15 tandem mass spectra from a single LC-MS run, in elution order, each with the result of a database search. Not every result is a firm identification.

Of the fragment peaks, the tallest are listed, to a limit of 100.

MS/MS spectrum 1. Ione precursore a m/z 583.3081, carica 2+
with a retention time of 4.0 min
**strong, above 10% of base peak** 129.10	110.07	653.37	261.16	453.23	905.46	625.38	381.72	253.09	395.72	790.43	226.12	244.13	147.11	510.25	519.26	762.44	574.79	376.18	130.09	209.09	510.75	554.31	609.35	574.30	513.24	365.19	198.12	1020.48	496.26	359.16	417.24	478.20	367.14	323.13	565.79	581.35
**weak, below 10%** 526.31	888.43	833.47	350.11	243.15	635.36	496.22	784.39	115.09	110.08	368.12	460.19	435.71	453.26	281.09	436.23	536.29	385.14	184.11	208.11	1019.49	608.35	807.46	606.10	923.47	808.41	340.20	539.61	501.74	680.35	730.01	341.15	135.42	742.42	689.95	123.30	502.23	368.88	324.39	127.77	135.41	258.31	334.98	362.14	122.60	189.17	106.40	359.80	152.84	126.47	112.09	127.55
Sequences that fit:
1) PQRATVHDNK (99%)
Chemical formula: C48H80N18O16
Error: +1.4 ppm
Explained intensity: 77%
Cleavages seen: 8 of 9
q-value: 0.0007
Fragment matches: 110.07 imm. H, 112.09 imm. R-NH3, 129.10 y1-H2O, 130.09 y1-NH3, 147.11 y1, 198.12 a2, 208.11 b2-H2O, 209.09 b2-NH3, 226.12 b2, 243.15 y2-H2O, 244.13 y2-NH3, 253.09 HD internal, 261.16 y2, 359.16 y3-NH3, 365.19 b3-NH3, 367.14 HDN internal, 376.18 y3, 395.72 b7++, 436.23 b4-NH3, 453.23 b8++, 453.26 b4, 496.22 y4-NH3, 501.74 b9-NH3++, 510.25 b9++, 513.24 y4, 526.31 a5, 536.29 b5-H2O, 554.31 b5, 574.30 p-H2O++, 574.79 p-NH3++, 625.38 a6, 635.36 b6-H2O, 653.37 b6, 762.44 a7, 784.39 y7, 790.43 b7, 888.43 b8-NH3, 905.46 b8, 923.47 y8-NH3

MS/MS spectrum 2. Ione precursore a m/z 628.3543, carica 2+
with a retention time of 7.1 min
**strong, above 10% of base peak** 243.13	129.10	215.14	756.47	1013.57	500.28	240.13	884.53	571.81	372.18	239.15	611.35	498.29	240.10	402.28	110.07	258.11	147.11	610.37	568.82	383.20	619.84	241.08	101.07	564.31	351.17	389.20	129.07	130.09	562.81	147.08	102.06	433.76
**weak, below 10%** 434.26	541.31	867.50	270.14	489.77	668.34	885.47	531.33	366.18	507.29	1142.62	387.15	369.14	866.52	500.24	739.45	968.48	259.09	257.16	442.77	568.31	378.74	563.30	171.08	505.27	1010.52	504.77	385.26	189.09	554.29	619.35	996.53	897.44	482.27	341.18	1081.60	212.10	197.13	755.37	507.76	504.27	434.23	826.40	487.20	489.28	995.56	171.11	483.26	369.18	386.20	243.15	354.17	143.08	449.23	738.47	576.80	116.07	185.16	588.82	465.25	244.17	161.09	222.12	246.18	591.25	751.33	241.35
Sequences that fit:
1) LEEQKPERVK (99%)
Chemical formula: C54H94N16O18
Error: +0.7 ppm
Explained intensity: 70%
Cleavages seen: 8 of 9
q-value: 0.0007
Fragment matches: 101.07 imm. Q, 102.06 imm. E, 129.10 y1-H2O, 130.09 y1-NH3, 147.11 y1, 215.14 a2, 240.10 EQ-H2O internal, 241.08 EE-H2O internal, 243.13 b2, 246.18 y2, 257.16 QK internal, 258.11 EQ internal, 259.09 EE internal, 354.17 b3-H2O, 369.14 EEQ-H2O internal, 372.18 b3, 378.74 y6++, 383.20 PER internal, 385.26 y3-NH3, 386.20 EQK internal, 387.15 EEQ internal, 402.28 y3, 433.76 y7-H2O++, 434.26 y7-NH3++, 442.77 y7++, 482.27 PERV internal, 483.26 EQKP internal, 498.29 y8-H2O++, 500.24 b4, 507.29 y8++, 531.33 y4, 562.81 y9-H2O++, 563.30 y9-NH3++, 571.81 y9++, 610.37 y5-H2O, 611.35 y5-NH3, 619.35 p-H2O++, 619.84 p-NH3++, 738.47 y6-H2O, 739.45 y6-NH3, 756.47 y6, 866.52 y7-H2O, 867.50 y7-NH3, 884.53 y7, 995.56 y8-H2O, 1010.52 b8, 1013.57 y8, 1142.62 y9

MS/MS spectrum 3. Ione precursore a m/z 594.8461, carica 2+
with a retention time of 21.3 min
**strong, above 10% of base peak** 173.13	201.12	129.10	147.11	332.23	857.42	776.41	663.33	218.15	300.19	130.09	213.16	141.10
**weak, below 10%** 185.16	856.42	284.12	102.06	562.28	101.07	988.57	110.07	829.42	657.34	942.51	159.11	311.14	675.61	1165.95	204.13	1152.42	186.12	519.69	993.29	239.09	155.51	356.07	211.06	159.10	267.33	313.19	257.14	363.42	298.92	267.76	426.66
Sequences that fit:
1) TVVLLTDDK(cam)K (75%)
Fragment matches: 129.10 y1-H2O, 130.09 y1-NH3, 147.11 y1, 173.13 a2, 185.16 VL-CO internal, 201.12 b2, 213.16 VL internal, 300.19 b3, 332.23 y2, 562.28 y4, 663.33 y5, 776.41 y6, 988.57 y8

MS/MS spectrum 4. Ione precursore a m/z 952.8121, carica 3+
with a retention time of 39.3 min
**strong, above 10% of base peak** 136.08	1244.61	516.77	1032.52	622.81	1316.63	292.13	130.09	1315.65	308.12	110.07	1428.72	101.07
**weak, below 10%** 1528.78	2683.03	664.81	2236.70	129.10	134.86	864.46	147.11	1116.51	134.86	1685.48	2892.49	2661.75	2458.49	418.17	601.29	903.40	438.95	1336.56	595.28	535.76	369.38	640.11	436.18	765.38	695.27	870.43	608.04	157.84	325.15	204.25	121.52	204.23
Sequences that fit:
1) SGYQQAASEHGLVVIAPDTSPRGC(cam)NIK with an M+1 precursor (90%)
Chemical formula: C121H195N37O41S
Explained intensity: 63%
Cleavages seen: 8 of 26
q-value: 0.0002
Fragment matches: 101.07 imm. Q, 110.07 imm. H, 129.10 y1-H2O, 130.09 y1-NH3, 136.08 imm. Y, 147.11 y1, 292.13 YQ internal, 308.12 b3, 418.17 b4-H2O, 436.18 b4, 516.77 y9++, 622.81 y11++, 664.81 b13++, 1032.52 y9, 1244.61 y11, 1315.65 y12, 1428.72 y13

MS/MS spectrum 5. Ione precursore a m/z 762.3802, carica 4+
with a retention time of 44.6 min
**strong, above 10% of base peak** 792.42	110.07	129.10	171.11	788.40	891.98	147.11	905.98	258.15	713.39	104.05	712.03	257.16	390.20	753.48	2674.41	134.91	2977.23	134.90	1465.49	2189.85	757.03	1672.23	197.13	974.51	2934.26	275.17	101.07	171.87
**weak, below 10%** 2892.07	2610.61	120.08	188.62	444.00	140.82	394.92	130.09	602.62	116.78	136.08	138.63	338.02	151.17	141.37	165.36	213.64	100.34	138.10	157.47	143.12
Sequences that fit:
1) AVVERNRAAQLPYDVQHADIDYMDQK with an M+1 precursor (90%)
Chemical formula: C131H205N39O43S
Explained intensity: 55%
Cleavages seen: 8 of 25
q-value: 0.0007
Fragment matches: 101.07 imm. Q, 104.05 imm. M, 110.07 imm. H, 129.10 y1-H2O, 130.09 y1-NH3, 136.08 imm. Y, 143.12 a2, 147.11 y1, 171.11 b2, 257.16 y2-H2O, 258.15 y2-NH3, 275.17 y2, 390.20 y3, 712.03 b19+++, 792.42 b14++, 905.98 b16++, 974.51 b17++

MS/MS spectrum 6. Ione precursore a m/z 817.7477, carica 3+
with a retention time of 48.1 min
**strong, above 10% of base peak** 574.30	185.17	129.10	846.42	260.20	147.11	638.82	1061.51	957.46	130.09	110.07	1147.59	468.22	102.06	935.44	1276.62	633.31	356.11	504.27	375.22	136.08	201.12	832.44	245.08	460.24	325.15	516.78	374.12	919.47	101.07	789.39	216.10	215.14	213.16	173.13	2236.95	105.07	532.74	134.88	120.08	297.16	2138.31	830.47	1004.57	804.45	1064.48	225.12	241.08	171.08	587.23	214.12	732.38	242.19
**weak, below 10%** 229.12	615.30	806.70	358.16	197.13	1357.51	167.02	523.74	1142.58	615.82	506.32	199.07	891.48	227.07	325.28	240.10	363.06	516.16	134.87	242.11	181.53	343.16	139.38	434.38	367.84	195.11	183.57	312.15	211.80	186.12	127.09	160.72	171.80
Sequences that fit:
1) IVHRYYSLDELSQGGVEEDLK with an M+1 precursor (99%)
Chemical formula: C108H168N28O37
Explained intensity: 74%
Cleavages seen: 16 of 20
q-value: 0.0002
Fragment matches: 101.07 imm. Q, 102.06 imm. E, 110.07 imm. H, 129.10 y1-H2O, 130.09 y1-NH3, 136.08 imm. Y, 147.11 y1, 173.13 SL-CO internal, 185.17 a2, 201.12 SL internal, 213.16 b2, 214.12 GGV internal, 216.10 SQ internal, 227.07 DE-H2O internal, 229.12 LD internal, 242.19 y2-H2O, 245.08 DE internal, 260.20 y2, 343.16 GGVE internal, 356.11 EED-H2O internal, 358.16 LDE internal, 374.12 EED internal, 375.22 y3, 460.24 b7++, 504.27 y4, 506.32 b4, 516.78 b8++, 574.30 b9++, 615.30 y5-H2O, 633.31 y5, 638.82 b10++, 732.38 y6, 789.39 y7, 804.45 a6, 832.44 b6, 846.42 y8, 891.48 a7, 919.47 b7, 957.46 y9-NH3, 1061.51 y10, 1147.59 b9, 1276.62 b10

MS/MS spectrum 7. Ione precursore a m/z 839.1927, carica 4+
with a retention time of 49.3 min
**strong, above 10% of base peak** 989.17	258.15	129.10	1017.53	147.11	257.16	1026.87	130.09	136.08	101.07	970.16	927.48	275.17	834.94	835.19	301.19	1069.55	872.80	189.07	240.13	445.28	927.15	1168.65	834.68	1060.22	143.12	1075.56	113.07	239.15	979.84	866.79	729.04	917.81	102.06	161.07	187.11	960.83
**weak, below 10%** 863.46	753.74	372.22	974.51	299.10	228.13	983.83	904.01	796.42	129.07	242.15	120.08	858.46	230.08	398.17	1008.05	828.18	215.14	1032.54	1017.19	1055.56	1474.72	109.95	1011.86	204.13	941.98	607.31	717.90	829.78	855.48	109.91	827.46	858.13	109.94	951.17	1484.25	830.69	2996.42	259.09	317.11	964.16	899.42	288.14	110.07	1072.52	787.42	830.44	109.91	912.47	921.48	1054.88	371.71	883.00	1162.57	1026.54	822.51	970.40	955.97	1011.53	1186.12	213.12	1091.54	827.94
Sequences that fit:
1) GMVQAVRLIAEGTAPRRPQPEEGATYEGIQK with an M+1 precursor (90%)
Chemical formula: C144H238N44O46S
Explained intensity: 66%
Cleavages seen: 13 of 30
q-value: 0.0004
Fragment matches: 101.07 imm. Q, 102.06 imm. E, 129.07 GA internal, 129.10 y1-H2O, 130.09 y1-NH3, 136.08 imm. Y, 147.11 y1, 161.07 a2, 189.07 b2, 228.13 VQ internal, 242.15 IQ internal, 257.16 y2-H2O, 258.15 y2-NH3, 259.09 EE internal, 275.17 y2, 288.14 b3, 371.71 b7++, 445.28 y4, 729.04 y20+++, 796.42 b22+++, 834.68 p-NH3++++, 834.94 p-NH3++++ isotope, 835.19 p-NH3++++ 2nd isotope, 855.48 b8, 872.80 b25+++, 904.01 b17++, 927.15 b26+++, 927.48 b26+++ isotope, 970.16 b27+++, 989.17 b28+++, 1008.05 b19-NH3++, 1026.87 b29+++, 1055.56 y29+++, 1069.55 b30+++, 1168.65 b11

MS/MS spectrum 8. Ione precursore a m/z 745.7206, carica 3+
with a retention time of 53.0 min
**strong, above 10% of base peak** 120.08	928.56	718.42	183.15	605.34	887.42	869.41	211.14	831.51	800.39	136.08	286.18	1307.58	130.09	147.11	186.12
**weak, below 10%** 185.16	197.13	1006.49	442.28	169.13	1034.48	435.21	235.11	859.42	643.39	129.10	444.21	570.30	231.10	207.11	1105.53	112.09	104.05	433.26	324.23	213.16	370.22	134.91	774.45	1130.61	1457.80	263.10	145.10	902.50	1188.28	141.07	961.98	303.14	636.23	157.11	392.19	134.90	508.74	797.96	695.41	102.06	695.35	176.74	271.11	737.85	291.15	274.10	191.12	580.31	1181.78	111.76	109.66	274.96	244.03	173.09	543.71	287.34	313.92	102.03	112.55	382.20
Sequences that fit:
1) NVREATESFASDPILYRPVA (99%)
Chemical formula: C99H155N27O32
Error: +3.1 ppm
Explained intensity: 81%
Cleavages seen: 12 of 19
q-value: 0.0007
Termini: one end was not made by the enzyme
Fragment matches: 102.06 imm. E, 112.09 imm. R-NH3, 120.08 imm. F, 136.08 imm. Y, 145.10 AT-CO internal, 169.13 PV-CO internal, 173.09 AT internal, 183.15 PI-CO internal, 186.12 a2, 197.13 PV internal, 207.11 SF-CO internal, 211.14 PI internal, 231.10 TE internal, 235.11 SF internal, 274.10 ASD internal, 286.18 y3, 324.23 PIL internal, 370.22 b3, 433.26 LYR internal, 435.21 b8-H2O++, 442.28 y4, 444.21 b8++, 508.74 b9-H2O++, 570.30 b5, 605.34 y5, 643.39 PILYR internal, 718.42 y6, 800.39 b7, 831.51 y7, 859.42 a8, 869.41 b8-H2O, 887.42 b8, 928.56 y8, 1006.49 a9, 1034.48 b9, 1105.53 b10, 1130.61 y10, 1307.58 b12

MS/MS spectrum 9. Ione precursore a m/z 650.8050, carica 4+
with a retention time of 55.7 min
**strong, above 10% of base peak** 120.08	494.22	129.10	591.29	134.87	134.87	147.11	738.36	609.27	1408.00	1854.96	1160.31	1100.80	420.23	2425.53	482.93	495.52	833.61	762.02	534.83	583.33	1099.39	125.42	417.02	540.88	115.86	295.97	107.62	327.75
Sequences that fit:
1) NDFTTRDHMVVTSELDFGNSWK with an M+1 precursor (90%)
Chemical formula: C113H167N31O38S
Explained intensity: 47%
Cleavages seen: 6 of 21
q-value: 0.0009
Fragment matches: 120.08 imm. F, 129.10 y1-H2O, 147.11 y1, 420.23 y3, 494.22 b8++, 591.29 y5, 609.27 b10++, 738.36 y6

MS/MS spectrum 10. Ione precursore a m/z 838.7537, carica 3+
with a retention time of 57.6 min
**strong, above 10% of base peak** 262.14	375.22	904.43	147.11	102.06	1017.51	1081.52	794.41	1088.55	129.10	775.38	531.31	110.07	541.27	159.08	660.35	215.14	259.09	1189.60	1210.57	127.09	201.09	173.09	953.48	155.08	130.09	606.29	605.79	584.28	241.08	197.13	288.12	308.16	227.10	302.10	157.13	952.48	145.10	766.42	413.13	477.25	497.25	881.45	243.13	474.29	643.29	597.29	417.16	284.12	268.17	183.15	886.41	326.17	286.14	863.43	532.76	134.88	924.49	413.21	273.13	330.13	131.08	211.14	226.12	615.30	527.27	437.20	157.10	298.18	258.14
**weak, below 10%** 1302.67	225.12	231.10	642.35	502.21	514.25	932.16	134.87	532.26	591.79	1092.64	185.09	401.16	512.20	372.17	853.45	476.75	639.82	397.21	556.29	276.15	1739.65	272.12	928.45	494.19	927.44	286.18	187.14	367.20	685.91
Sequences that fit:
1) GPEGRSPLSAEELTAIEDEGVLDK with an M+2 precursor (99%)
Chemical formula: C106H174N28O42
Explained intensity: 83%
Cleavages seen: 20 of 23
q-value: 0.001
Fragment matches: 102.06 imm. E, 127.09 a2, 129.10 y1-H2O, 130.09 y1-NH3, 131.08 SA-CO internal, 145.10 TA-CO internal, 147.11 y1, 155.08 b2, 157.10 GV internal, 159.08 SA internal, 173.09 TA internal, 183.15 PL-CO internal, 185.09 SP internal, 187.14 LT-CO internal, 197.13 LT-H2O internal, 201.09 AE internal, 211.14 PL internal, 215.14 LT internal, 225.12 EL-H2O internal, 227.10 PE internal, 231.10 EE-CO internal, 241.08 EE-H2O internal, 243.13 EL internal, 259.09 EE internal, 262.14 y2, 268.17 LTA-H2O internal, 284.12 b3, 286.14 EGV internal, 286.18 LTA internal, 288.12 SAE internal, 298.18 SPL internal, 302.10 DEG internal, 330.13 AEE internal, 372.17 EEL internal, 375.22 y3, 401.16 DEGV internal, 417.16 SAEE internal, 474.29 y4, 476.75 b10++, 477.25 b10++ isotope, 497.25 b5, 531.31 y5, 532.26 b11-H2O++, 532.76 b11-H2O++ isotope, 541.27 b11++, 556.29 a6, 584.28 b6, 605.79 b12++, 606.29 b12++ isotope, 642.35 y6-H2O, 660.35 y6, 766.42 a8, 775.38 y7, 794.41 b8, 853.45 a9, 863.43 b9-H2O, 881.45 b9, 886.41 y8-H2O, 904.43 y8, 924.49 a10, 952.48 b10, 953.48 b10 isotope, 1017.51 y9, 1081.52 b11, 1088.55 y10, 1189.60 y11, 1210.57 b12, 1302.67 y12

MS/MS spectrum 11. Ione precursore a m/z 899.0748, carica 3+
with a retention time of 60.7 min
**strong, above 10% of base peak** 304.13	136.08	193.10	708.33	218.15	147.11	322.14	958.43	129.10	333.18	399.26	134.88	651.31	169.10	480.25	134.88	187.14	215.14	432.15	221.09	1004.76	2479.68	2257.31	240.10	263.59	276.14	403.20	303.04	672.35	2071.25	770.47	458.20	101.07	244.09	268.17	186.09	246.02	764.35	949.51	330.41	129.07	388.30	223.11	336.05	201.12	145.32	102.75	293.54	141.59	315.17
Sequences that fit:
1) GYTVGGDAMITLGQEQDSYGGNFDAK with an M+1 precursor (90%)
Chemical formula: C115H172N30O43S
Explained intensity: 63%
Cleavages seen: 9 of 25
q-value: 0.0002
Fragment matches: 101.07 imm. Q, 129.10 y1-H2O, 136.08 imm. Y, 147.11 y1, 186.09 GQ internal, 187.14 IT-CO internal, 193.10 a2, 201.12 y2-NH3, 215.14 IT internal, 218.15 y2, 221.09 b2, 244.09 QD internal, 304.13 b3-H2O, 315.17 y3-H2O, 322.14 b3, 333.18 y3, 403.20 b4-H2O, 480.25 y4, 651.31 y6, 708.33 y7, 958.43 y9

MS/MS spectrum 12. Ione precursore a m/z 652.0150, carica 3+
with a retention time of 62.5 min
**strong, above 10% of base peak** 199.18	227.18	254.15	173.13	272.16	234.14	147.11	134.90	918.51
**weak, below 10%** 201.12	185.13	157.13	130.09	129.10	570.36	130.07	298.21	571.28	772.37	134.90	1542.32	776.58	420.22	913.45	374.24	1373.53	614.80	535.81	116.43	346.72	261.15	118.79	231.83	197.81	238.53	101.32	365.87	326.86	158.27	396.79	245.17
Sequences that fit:
1) LIALSIDSVEDH(cam)LAWSK (60%)
2) LIALSIDSVED(cam)HLAWSK (15%)
The doubt is over which residue is modified.
Fragment matches (first sequence): 129.10 y1-H2O, 130.09 y1-NH3, 147.11 y1, 157.13 IA-CO internal, 173.13 LS-CO internal, 185.13 IA internal, 199.18 a2, 201.12 LS internal, 227.18 b2, 234.14 y2, 254.15 ALS-H2O internal, 272.16 ALS internal, 298.21 b3, 420.22 y3, 571.28 y9++, 614.80 y10++, 772.37 y13++, 913.45 y7

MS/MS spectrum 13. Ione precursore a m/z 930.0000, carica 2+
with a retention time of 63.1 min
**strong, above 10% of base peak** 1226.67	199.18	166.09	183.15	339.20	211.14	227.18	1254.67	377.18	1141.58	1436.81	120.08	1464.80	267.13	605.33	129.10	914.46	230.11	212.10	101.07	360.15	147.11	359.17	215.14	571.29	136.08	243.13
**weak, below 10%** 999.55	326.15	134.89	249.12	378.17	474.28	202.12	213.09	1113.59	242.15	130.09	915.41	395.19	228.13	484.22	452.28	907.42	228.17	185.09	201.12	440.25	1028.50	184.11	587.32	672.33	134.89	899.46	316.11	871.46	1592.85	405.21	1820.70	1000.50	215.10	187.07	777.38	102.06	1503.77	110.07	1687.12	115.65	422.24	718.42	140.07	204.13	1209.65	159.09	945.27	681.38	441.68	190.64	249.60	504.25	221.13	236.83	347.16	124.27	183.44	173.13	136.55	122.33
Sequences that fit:
1) LLEGEESRINLPIQTF (99%)
Chemical formula: C83H135N21O27
Error: +1.0 ppm
Explained intensity: 76%
Cleavages seen: 8 of 15
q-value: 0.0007
Termini: one end was not made by the enzyme
Fragment matches: 101.07 imm. Q, 102.06 imm. E, 120.08 imm. F, 166.09 y1, 183.15 LP-CO internal, 187.07 EG internal, 199.18 a2, 202.12 QT-CO internal, 211.14 LP internal, 212.10 QT-H2O internal, 215.14 LE-CO internal, 227.18 b2, 228.13 IN internal, 230.11 QT internal, 242.15 IQ internal, 243.13 LE internal, 249.12 y2-H2O, 267.13 y2, 316.11 EGE internal, 339.20 PIQ internal, 377.18 y3-H2O, 378.17 y3-NH3, 395.19 y3, 440.25 PIQT internal, 452.28 LPIQ internal, 571.29 b10++, 587.32 y5-H2O, 605.33 y5, 718.42 y6, 914.46 b8, 1113.59 a10, 1141.58 b10, 1226.67 a11, 1254.67 b11, 1436.81 a13, 1464.80 b13, 1503.77 y13, 1592.85 b14

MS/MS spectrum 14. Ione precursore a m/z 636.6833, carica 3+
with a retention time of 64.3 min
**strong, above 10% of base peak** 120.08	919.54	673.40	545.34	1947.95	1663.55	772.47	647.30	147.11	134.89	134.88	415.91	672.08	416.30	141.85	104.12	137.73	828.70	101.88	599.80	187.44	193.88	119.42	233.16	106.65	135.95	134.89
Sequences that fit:
1) M(ox)KEEIIEVFVQELRK with an M+1 precursor (99%)
Chemical formula: C85H143N21O26S
Explained intensity: 51%
Cleavages seen: 7 of 14
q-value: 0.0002
Fragment matches: 120.08 imm. F, 147.11 y1, 416.30 y3, 545.34 y4, 647.30 b5, 673.40 y5, 772.47 y6, 919.54 y7

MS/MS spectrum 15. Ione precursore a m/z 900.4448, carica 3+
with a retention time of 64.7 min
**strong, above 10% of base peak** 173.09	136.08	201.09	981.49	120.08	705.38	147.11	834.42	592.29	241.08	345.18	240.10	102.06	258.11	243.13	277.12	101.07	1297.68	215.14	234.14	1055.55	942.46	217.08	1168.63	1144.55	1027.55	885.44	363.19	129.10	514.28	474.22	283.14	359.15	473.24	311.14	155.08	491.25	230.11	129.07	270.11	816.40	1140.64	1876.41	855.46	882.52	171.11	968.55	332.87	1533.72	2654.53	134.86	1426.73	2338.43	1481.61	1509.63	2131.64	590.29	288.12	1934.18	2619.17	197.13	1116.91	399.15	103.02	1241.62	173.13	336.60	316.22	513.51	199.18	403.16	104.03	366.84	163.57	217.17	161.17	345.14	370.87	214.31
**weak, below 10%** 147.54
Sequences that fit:
1) AESEQLARGILEEQYFELTQESK with an M+1 precursor (98%)
Chemical formula: C117H184N30O43
Explained intensity: 78%
Cleavages seen: 17 of 22
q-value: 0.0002
Fragment matches: 101.07 imm. Q, 102.06 imm. E, 120.08 imm. F, 129.10 y1-H2O, 136.08 imm. Y, 147.11 y1, 171.11 GI internal, 173.09 a2, 197.13 LT-H2O internal, 201.09 b2, 215.14 LT internal, 217.08 ES internal, 230.11 TQ internal, 234.14 y2, 240.10 EQ-H2O internal, 243.13 LE internal, 258.11 EQ internal, 270.11 b3-H2O, 277.12 FE internal, 283.14 YF-CO internal, 288.12 b3, 311.14 YF internal, 345.14 SEQ internal, 345.18 y3-H2O, 359.15 TQE internal, 363.19 y3, 399.15 b4-H2O, 473.24 y4-H2O, 474.22 y4-NH3, 491.25 y4, 592.29 y5, 705.38 y6, 816.40 y7-H2O, 834.42 y7, 885.44 b8, 942.46 b9, 981.49 y8, 1027.55 a10, 1055.55 b10, 1140.64 a11, 1144.55 y9, 1168.63 b11, 1297.68 b12, 1426.73 b13

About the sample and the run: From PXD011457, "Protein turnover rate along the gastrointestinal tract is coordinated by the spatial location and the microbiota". This sample is of Mus musculus origin. Recorded for this sample: treatment: germ-free. Protein digestion was performed with trypsin. The spectra were recorded with HCD fragmentation.